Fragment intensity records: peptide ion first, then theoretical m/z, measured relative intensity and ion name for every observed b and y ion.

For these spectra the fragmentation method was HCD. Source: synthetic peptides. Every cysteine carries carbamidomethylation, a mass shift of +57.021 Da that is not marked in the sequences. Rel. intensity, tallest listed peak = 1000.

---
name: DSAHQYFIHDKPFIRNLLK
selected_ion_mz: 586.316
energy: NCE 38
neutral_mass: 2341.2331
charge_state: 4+
mz: [147.113, 203.066, 260.197, 411.162, 460.942, 487.324, 500.819, 539.221, 547.659, 550.251, 564.866, 607.765, 619.313, 622.380, 643.425, 657.327, 671.812, 690.909, 695.022, 702.284, 747.451, 820.985, 849.353, 902.517, 903.577, 962.437, 966.546, 985.487, 1000.630, 1099.496, 1128.725, 1243.752]
intensity: [810, 280, 160, 370, 350, 50, 350, 540, 50, 80, 230, 110, 110, 230, 100, 180, 110, 380, 170, 620, 130, 90, 560, 80, 170, 230, 60, 90, 1000, 50, 290, 150]
ion: ["y1+", "b2+", "y2+", "b4+", "y11+++", "y4+", "y8++", "b5+", "y13+++", "b9++", "y9++", "b10++", "b15+++", "y10++", "y5+", "b16+++", "b11++", "y11++", "b17+++", "b6+", "y12++", "y13++", "b7+", "y14++", "y7+", "b8+", "y15++", "b16++", "y8+", "b9+", "y9+", "y10+"]

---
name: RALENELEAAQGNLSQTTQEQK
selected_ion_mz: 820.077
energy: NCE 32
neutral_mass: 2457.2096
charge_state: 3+
mz: [147.113, 275.171, 292.661, 341.230, 357.182, 404.214, 413.725, 470.272, 475.233, 478.246, 513.764, 531.775, 532.273, 549.283, 584.315, 613.312, 617.307, 633.320, 641.823, 681.336, 698.844, 713.358, 734.368, 755.386, 798.902, 826.442, 862.427, 913.456, 949.458, 955.484, 1026.521, 1062.543, 1097.559, 1176.585, 1225.617, 1233.607, 1282.639, 1361.666, 1396.682, 1432.703, 1503.740, 1509.766, 1596.798]
intensity: [180, 190, 10, 60, 190, 170, 250, 120, 10, 530, 330, 20, 200, 100, 140, 30, 10, 390, 270, 30, 30, 950, 490, 290, 10, 580, 250, 30, 1000, 920, 570, 210, 650, 140, 240, 380, 120, 70, 140, 40, 20, 40, 30]
ion: ["y1+", "y2+", "b5++", "b3+", "b6++", "y3+", "b7++", "b4+", "y8++", "b8++", "b9++", "y9++", "y4+", "b10++", "b5+", "b11++", "y11++", "y5+", "b12++", "y12++", "b13++", "b6+", "y6+", "b14++", "b15++", "b7+", "y7+", "b17++", "y8+", "b8+", "b9+", "y9+", "b10+", "y10+", "b11+", "y11+", "b12+", "y12+", "b13+", "y13+", "y14+", "b14+", "b15+"]

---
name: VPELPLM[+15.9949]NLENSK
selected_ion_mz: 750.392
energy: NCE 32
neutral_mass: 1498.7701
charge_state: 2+
mz: [147.113, 197.128, 234.145, 326.171, 348.188, 439.255, 477.230, 531.268, 587.810, 590.314, 649.392, 700.858, 704.357, 796.427, 851.393, 910.470, 964.477, 1023.554, 1061.530, 1174.614, 1303.656, 1400.709]
intensity: [40, 240, 70, 520, 100, 230, 60, 260, 150, 50, 20, 330, 90, 20, 100, 20, 60, 10, 1000, 150, 90, 20]
ion: ["y1+", "b2+", "y2+", "b3+", "y3+", "b4+", "y4+", "y9++", "y10++", "y5+", "b6+", "y12++", "y6+", "b7+", "y7+", "b8+", "y8+", "b9+", "y9+", "y10+", "y11+", "y12+"]

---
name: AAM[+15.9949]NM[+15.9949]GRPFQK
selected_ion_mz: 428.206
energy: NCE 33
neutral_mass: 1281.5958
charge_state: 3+
mz: [143.081, 147.113, 275.171, 290.117, 366.711, 422.240, 440.229, 497.250, 519.293, 570.768, 606.287, 675.394, 732.415, 879.451, 993.493]
intensity: [1000, 986, 292, 125, 264, 69, 306, 931, 528, 611, 236, 69, 944, 250, 292]
ion: ["b2+", "y1+", "y2+", "b3+", "y6++", "y3+", "y7++", "y8++", "y4+", "y9++", "y10++", "y5+", "y6+", "y7+", "y8+"]

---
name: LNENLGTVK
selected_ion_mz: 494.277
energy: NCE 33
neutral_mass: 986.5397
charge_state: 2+
mz: [147.113, 228.134, 246.181, 347.229, 357.177, 404.250, 437.735, 471.220, 517.334, 631.377, 760.420, 874.463]
intensity: [510, 510, 240, 210, 100, 740, 20, 70, 450, 530, 920, 1000]
ion: ["y1+", "b2+", "y2+", "y3+", "b3+", "y4+", "y8++", "b4+", "y5+", "y6+", "y7+", "y8+"]